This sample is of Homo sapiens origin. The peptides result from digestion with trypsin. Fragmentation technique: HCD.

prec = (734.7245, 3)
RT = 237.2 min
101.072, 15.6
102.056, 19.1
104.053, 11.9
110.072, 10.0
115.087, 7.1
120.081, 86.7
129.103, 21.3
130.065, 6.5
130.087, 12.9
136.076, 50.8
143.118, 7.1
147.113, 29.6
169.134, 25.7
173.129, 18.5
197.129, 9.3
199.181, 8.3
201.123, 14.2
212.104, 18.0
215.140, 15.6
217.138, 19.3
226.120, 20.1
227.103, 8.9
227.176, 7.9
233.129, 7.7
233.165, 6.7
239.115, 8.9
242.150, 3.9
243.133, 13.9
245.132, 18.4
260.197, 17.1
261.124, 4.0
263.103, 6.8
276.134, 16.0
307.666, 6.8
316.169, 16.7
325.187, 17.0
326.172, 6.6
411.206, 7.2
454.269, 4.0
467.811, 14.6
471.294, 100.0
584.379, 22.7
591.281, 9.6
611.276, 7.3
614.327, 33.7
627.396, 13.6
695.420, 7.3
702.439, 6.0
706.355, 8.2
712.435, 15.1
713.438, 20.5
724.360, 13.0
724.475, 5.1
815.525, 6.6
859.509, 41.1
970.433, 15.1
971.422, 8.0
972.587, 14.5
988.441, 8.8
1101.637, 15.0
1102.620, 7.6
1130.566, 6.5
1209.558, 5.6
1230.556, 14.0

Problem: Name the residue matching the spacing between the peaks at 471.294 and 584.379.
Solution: The separation is 113.085, consistent with leucine or isoleucine (L/I) at residue mass 113.084.

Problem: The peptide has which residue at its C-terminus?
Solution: Lysine (K)

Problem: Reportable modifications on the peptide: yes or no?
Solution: Negative.

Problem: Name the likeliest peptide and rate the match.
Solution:
1) IMALGNEDGSIEIFQIPNLK (almost certain, 99%)

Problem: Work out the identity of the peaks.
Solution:
immonium Q	101.072
immonium E	102.056
immonium M	104.053
immonium F	120.081
y1-18	129.103
y1-17	130.087
y1	147.113
int(SI-28)	173.129
int(SI)	201.123
int(PN)	212.104
int(IE-28)	215.140
a2	217.138
int(QI)	242.150
int(IE)	243.133
b2	245.132
y2	260.197
int(FQ)	276.134
b3	316.169
int(IPN)	325.187
y4-17	454.269
y4	471.294
y5	584.379
y6-17	695.420
y6	712.435
y7	859.509
b10-18	970.433
b10-17	971.422
y8	972.587
b10	988.441
y9	1101.637
b12	1230.556